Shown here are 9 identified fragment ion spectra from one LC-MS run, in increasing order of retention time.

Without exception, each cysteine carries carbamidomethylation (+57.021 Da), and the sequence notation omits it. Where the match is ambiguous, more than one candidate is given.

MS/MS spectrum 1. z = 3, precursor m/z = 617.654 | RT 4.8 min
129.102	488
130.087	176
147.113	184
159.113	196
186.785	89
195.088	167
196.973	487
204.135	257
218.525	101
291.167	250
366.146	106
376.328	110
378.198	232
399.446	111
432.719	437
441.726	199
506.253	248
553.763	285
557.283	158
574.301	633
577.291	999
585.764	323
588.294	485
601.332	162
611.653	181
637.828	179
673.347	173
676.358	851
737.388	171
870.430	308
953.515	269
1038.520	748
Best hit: ERTTLHGSVGHVAGASSGK
Est. probability: 99%
Other possibilities: n/a
Matched peaks: y7 at 577.291, y8 at 676.358, b10 at 1038.520, y1-H2O at 129.102, b11^2 at 588.294, b8-H2O^2 at 432.719, y10 at 870.430, y2 at 204.135, y3 at 291.167, y6 at 506.253, y4 at 378.198, b8^2 at 441.726, y1 at 147.113, p-H2O^3 at 611.653, b12^2 at 637.828, y1-NH3 at 130.087, b13^2 at 673.347, b15^2 at 737.388, int(HG) at 195.088, b5 at 601.332, y13^2 at 557.283

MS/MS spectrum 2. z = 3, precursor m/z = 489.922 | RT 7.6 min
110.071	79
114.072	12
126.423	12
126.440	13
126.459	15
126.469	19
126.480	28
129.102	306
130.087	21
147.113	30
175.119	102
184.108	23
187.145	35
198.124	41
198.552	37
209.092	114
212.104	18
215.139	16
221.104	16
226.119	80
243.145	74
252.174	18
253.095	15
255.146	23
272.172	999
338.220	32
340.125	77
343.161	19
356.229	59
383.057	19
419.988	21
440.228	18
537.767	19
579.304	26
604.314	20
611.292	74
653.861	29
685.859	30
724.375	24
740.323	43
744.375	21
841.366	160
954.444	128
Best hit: NKLTGETISHDPR
Est. probability: 99%
Other possibilities: n/a
Matched peaks: y2 at 272.172, y1 at 175.119, b2-NH3 at 226.119, imm H at 110.071, int(SHD) at 340.125, b2 at 243.145, y5 at 611.292, b3 at 356.229, int(LT-CO) at 187.145, b3-H2O at 338.220, y6 at 724.375, y2-NH3 at 255.146, int(LT) at 215.139, int(HD) at 253.095

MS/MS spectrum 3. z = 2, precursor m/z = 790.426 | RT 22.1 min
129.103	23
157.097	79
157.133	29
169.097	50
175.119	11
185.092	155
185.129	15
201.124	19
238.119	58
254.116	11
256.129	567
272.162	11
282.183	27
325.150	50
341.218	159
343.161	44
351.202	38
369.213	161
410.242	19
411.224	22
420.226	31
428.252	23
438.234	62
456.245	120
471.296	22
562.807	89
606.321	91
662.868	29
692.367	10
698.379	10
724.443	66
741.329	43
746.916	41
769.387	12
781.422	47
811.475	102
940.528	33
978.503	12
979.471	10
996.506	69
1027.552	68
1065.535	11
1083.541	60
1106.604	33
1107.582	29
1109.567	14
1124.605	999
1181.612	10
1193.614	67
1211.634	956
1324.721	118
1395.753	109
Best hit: SPAISPSESPRPLNK
Est. probability: 99%
Other possibilities: n/a
Matched peaks: y10 at 1124.605, y11 at 1211.634, b3 at 256.129, b4 at 369.213, a4 at 341.218, b2 at 185.092, b5 at 456.245, y12 at 1324.721, y13 at 1395.753, y7 at 811.475, y11^2 at 606.321, y10^2 at 562.807, a2 at 157.097, y9 at 1027.552, y11-H2O at 1193.614, y6 at 724.443, b5-H2O at 438.234, b3-H2O at 238.119, int(PA) at 169.097, p-H2O^2 at 781.422, y14^2 at 746.916, b4-H2O at 351.202, y8 at 940.528, y10-H2O at 1106.604, y10-NH3 at 1107.582, int(AI-CO) at 157.133, y12^2 at 662.868, int(PAI) at 282.183, y1-H2O at 129.103, a5 at 428.252, y4 at 471.296, int(IS) at 201.124, int(AI) at 185.129, b11 at 1109.567, int(AIS) at 272.162, y13^2 at 698.379

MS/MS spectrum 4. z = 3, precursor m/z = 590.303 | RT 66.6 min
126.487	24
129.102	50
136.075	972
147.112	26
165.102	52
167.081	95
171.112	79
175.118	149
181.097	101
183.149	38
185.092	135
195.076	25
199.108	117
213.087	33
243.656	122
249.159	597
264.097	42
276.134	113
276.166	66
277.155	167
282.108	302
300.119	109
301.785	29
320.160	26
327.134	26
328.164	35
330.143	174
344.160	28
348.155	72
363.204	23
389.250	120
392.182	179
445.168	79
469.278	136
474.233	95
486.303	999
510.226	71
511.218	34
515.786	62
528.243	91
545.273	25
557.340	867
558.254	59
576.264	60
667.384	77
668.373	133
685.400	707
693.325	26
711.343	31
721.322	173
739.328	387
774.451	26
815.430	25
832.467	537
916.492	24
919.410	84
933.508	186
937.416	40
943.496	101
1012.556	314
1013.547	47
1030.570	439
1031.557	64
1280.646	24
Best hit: YLDPSYPTFQAPLTR
Est. probability: 99%
Other possibilities: n/a
Matched peaks: y4 at 486.303, imm Y at 136.075, y5 at 557.340, y6 at 685.400, a2 at 249.159, y7 at 832.467, y9 at 1030.570, b6 at 739.328, y9-H2O at 1012.556, int(DPS-H2O) at 282.108, y8 at 933.508, b3 at 392.182, int(PSY-H2O) at 330.143, b6-H2O at 721.322, b2 at 277.155, y1 at 175.118, y4-NH3 at 469.278, int(PS) at 185.092, y6-NH3 at 668.373, y4^2 at 243.656, y3 at 389.250, int(PT) at 199.108, int(FQ) at 276.134, int(DPS) at 300.119, int(PT-H2O) at 181.097, int(PTFQ) at 474.233, int(PS-H2O) at 167.081, b8-H2O at 919.410, int(PT-CO) at 171.112, y6-H2O at 667.384, int(PSY) at 348.155, y2 at 276.166, y9^2 at 515.786, b5 at 576.264, b5-H2O at 558.254, y9-NH3 at 1013.547, int(DP) at 213.087, int(PSYPTF) at 693.325, y7-NH3 at 815.430, int(PTFQA) at 545.273, y11 at 1280.646, y8-NH3 at 916.492

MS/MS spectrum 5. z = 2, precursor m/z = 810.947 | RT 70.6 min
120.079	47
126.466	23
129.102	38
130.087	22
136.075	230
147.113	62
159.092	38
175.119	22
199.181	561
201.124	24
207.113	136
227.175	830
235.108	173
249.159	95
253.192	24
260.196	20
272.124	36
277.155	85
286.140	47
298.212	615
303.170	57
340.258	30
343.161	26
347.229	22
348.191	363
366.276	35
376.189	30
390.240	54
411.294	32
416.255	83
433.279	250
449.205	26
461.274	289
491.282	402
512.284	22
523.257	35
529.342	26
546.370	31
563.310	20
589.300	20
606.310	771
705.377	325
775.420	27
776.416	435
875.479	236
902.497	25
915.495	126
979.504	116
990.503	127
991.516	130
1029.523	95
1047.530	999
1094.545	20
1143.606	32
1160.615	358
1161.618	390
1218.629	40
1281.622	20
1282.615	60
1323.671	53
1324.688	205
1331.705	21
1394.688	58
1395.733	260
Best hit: ILISTNPM(ox)LVFGGSR
Est. probability: 85%
Other possibilities: n/a
Matched peaks: b2 at 227.175, a2 at 199.181, y9-CH4SO at 915.495, y9 at 979.504, y13 at 1394.688, imm F at 120.079, y5 at 523.257, b3 at 340.258, y4 at 376.189, y1 at 175.119, y12 at 1281.622

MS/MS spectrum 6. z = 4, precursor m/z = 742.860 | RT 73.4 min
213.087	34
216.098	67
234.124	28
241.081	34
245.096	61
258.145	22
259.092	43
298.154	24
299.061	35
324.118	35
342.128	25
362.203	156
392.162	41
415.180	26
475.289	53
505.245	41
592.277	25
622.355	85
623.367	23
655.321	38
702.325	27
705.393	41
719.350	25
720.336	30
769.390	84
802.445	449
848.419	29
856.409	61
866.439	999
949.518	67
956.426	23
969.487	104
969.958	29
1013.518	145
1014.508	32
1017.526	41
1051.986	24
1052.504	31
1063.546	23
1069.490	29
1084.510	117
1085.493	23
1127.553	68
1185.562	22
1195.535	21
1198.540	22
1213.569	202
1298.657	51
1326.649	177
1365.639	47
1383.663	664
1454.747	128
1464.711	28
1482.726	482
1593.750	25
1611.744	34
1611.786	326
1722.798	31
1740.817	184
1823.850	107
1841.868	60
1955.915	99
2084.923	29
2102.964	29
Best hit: KWFQEHIDELGVEETNFPM(ox)FLSQK
Est. probability: 99%
Other possibilities: n/a
Matched peaks: y7 at 866.439, b11 at 1383.663, b12 at 1482.726, y7-CH4SO at 802.445, b13 at 1611.786, b9 at 1213.569, b14 at 1740.817, b10 at 1326.649, y3 at 362.203, y8 at 1013.518, a12 at 1454.747, b8 at 1084.510, b15-H2O at 1823.850, b7 at 969.487, b16 at 1955.915, y5 at 622.355, y6 at 769.390, y9 at 1127.553, int(TN) at 216.098, y8-CH4SO at 949.518, b6 at 856.409, int(PM(ox)) at 245.096, b15 at 1841.868, y4 at 475.289, a10 at 1298.657, b11-H2O at 1365.639, int(EE) at 259.092, int(PM(ox)FL) at 505.245, int(FPM(ox)) at 392.162, y6-CH4SO at 705.393, b10-NH3^2 at 655.321, int(EE-H2O) at 241.081, b14-H2O at 1722.798, int(PM(ox)FLSQ) at 720.336, y7-H2O at 848.419, b16-NH3^2 at 969.958, b17 at 2102.964, b12-H2O at 1464.711, b5-NH3 at 702.325, int(DELG) at 415.180, int(PM(ox)FLS) at 592.277, b5 at 719.350, b13-H2O at 1593.750, b2-NH3 at 298.154, b17^2 at 1051.986, a9 at 1185.562, y2-NH3 at 258.145, b9-H2O at 1195.535

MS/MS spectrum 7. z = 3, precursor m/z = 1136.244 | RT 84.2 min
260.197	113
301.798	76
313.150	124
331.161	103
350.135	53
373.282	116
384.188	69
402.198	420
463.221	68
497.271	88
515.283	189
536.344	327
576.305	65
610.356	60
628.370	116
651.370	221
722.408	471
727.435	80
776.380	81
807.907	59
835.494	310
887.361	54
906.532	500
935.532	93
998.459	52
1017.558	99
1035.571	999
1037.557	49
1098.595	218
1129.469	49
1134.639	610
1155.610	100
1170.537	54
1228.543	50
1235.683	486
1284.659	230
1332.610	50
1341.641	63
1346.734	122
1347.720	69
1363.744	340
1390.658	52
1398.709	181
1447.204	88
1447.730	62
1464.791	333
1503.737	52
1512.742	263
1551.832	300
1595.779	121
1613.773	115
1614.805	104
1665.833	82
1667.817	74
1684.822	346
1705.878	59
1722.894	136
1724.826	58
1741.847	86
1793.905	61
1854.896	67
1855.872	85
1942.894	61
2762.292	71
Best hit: TTQAILVAHYGENNTAGNSTQTVEALADYLIK
Est. probability: 99%
Other possibilities: n/a
Matched peaks: y9 at 1035.571, y10 at 1134.639, y8 at 906.532, y11 at 1235.683, y6 at 722.408, b4 at 402.198, b16 at 1684.822, y12 at 1363.744, y13 at 1464.791, y4 at 536.344, y7 at 835.494, y14 at 1551.832, b14 at 1512.742, b12 at 1284.659, y5 at 651.370, b10 at 1098.595, b5 at 515.283, b13 at 1398.709, y16 at 1722.894, b3-H2O at 313.150, y12-NH3 at 1346.734, b15-H2O at 1595.779, y3 at 373.282, b6 at 628.370, b15 at 1613.773, y2 at 260.197, b3 at 331.161, b11 at 1155.610, y9-H2O at 1017.558, b9 at 935.532, b5-H2O at 497.271, b17 at 1741.847, b18 at 1855.872, b7 at 727.435, b16-NH3 at 1667.817, y26-NH3 at 2762.292, b4-H2O at 384.188, int(LADY) at 463.221, y17 at 1793.905, b6-H2O at 610.356, y16-NH3 at 1705.878, b17-NH3 at 1724.826, int(YGE) at 350.135

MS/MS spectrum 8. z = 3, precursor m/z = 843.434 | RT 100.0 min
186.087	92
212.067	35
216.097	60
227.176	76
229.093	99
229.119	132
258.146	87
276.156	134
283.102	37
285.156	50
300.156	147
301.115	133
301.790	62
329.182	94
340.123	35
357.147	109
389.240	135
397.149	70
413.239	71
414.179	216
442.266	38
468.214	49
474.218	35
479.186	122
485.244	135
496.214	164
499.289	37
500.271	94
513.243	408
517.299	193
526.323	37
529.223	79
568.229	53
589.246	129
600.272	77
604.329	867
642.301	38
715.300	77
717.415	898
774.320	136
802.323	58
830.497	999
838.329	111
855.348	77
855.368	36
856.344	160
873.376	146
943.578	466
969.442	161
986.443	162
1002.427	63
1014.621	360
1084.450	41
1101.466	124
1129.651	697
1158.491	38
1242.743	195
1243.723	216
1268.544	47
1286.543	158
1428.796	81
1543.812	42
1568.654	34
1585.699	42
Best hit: NNQGVSDSALDGQLDALILSQLEK
Est. probability: 99%
Other possibilities: n/a
Matched peaks: y7 at 830.497, y6 at 717.415, y5 at 604.329, y10 at 1129.651, y8 at 943.578, b5 at 513.243, y9 at 1014.621, b4 at 414.179, y11 at 1242.743, y4 at 517.299, b5-NH3 at 496.214, b10 at 986.443, b10-NH3 at 969.442, b9-NH3 at 856.344, b13 at 1286.543, int(ALD) at 300.156, b9 at 873.376, y3 at 389.240, a5 at 485.244, y2 at 276.156, int(DGQ) at 301.115, int(LD) at 229.119, b11 at 1101.466, b3 at 357.147, b2 at 229.093, y4-NH3 at 500.271, int(LSQ) at 329.182, int(QG) at 186.087, y2-H2O at 258.146, b6 at 600.272, b7 at 715.300, int(LI) at 227.176, int(LDAL) at 413.239, b4-NH3 at 397.149, int(SQ) at 216.097, b8 at 802.323, int(QGV) at 285.156, b13-H2O at 1268.544, b16 at 1585.699, b11-NH3 at 1084.450, int(ILSQ) at 442.266, b12 at 1158.491, y4-H2O at 499.289, b9-H2O at 855.368, b3-NH3 at 340.123, b2-NH3 at 212.067, b16-NH3 at 1568.654

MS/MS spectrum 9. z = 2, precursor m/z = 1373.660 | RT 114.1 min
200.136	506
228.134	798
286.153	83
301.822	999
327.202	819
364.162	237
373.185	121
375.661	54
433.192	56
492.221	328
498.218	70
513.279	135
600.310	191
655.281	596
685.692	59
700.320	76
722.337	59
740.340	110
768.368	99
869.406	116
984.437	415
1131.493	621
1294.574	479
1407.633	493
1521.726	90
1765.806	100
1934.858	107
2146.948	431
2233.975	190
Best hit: NIVWSPDGLDEILYFDTIYGACGK
Est. probability: 99%
Other possibilities: n/a
Matched peaks: b3 at 327.202, b2 at 228.134, y10 at 1131.493, y6 at 655.281, a2 at 200.136, y12 at 1407.633, y11 at 1294.574, y9 at 984.437, y5 at 492.221, y3 at 364.162, b5 at 600.310, b4 at 513.279, int(VWS) at 373.185, b8 at 869.406, y7 at 768.368, int(VW) at 286.153, int(PDGLD) at 498.218

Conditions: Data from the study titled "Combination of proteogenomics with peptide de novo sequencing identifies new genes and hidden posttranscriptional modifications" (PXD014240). Biological source: Sordaria macrospora. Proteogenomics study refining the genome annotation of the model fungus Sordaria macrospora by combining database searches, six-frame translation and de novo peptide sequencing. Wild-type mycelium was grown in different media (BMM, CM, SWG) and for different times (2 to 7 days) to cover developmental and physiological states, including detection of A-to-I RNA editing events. The protease used was trypsin.